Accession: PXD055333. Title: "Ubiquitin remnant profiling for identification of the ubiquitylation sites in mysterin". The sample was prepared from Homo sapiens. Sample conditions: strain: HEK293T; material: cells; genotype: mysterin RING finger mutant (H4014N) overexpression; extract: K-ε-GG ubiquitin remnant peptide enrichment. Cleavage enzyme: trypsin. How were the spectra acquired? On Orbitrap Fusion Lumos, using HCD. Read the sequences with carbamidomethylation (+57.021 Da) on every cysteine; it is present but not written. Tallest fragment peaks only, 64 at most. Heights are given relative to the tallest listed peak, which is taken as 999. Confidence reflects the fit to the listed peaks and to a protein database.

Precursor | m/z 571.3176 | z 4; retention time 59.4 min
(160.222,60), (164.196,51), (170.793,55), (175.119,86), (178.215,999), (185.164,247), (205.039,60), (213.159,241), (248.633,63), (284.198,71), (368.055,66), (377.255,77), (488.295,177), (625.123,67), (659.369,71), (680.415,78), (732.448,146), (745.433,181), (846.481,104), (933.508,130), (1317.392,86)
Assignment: IVAPGK(gg)GILAADESTGSIAK(gg)R, probability 0.35
Assigned peaks:
m/z 175.119: y(1)+
m/z 488.295: y(3)+
m/z 745.433: y(6)+
m/z 846.481: y(7)+
m/z 933.508: y(8)+
m/z 213.159: b(2)+
m/z 284.198: b(3)+
m/z 680.415: b(6)+
m/z 185.164: a(2)+